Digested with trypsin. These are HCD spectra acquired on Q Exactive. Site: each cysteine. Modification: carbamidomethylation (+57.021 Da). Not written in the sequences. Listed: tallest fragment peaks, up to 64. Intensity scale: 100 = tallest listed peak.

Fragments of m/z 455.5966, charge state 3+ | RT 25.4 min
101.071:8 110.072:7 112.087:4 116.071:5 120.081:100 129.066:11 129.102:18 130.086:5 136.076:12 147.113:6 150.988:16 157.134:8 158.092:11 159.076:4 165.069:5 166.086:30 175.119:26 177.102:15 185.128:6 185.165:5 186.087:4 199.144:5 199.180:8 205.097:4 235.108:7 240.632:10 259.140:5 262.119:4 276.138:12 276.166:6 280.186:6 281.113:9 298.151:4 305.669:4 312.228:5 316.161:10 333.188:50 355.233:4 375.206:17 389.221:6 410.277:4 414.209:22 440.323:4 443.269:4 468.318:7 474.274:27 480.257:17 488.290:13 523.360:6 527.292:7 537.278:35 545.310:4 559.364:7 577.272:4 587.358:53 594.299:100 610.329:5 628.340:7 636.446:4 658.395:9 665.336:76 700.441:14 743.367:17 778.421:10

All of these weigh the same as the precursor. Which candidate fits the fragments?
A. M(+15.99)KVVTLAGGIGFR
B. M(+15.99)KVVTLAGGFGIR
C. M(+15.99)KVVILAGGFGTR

Candidate C. b and y ions with a match: 4 for A, 4 for B and 16 for C.

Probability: 99%
Peaks accounted for: 175.119 is y1, 276.166 is y2, 333.188 is y3, 480.257 is y4, 240.632 is y4++, 537.278 is y5, 594.299 is y6, 665.336 is y7, 778.421 is y8, 276.138 is b2, 375.206 is b3, 474.274 is b4, 587.358 is b5, 700.441 is b6, 443.269 is b9++, 545.310 is b11++, 158.092 is y1-NH3, 259.140 is y2-NH3, 316.161 is y3-NH3, 577.272 is y6-NH3, 410.277 is b4-CH4SO, 523.360 is b5-CH4SO, 636.446 is b6-CH4SO, 559.364 is a5, 101.071 is internal-AG-CO, 129.066 is internal-AG, 157.134 is internal-LA-CO, 159.076 is internal-GT, 177.102 is internal-GF-CO, 185.128 is internal-LA, 186.087 is internal-AGG, 199.144 is internal-VV, 205.097 is internal-GF, 262.119 is internal-GGF, 312.228 is internal-VVI, 355.233 is internal-ILAG, 440.323 is internal-KVVI, 112.087 is imm. R-NH3, 120.081 is imm. F
Probably co-isolated: RAADLTDF (2+), giving 166.086 is y1, 281.113 is y2, 414.209 is b4, 527.292 is b5, 628.340 is b6, 743.367 is b7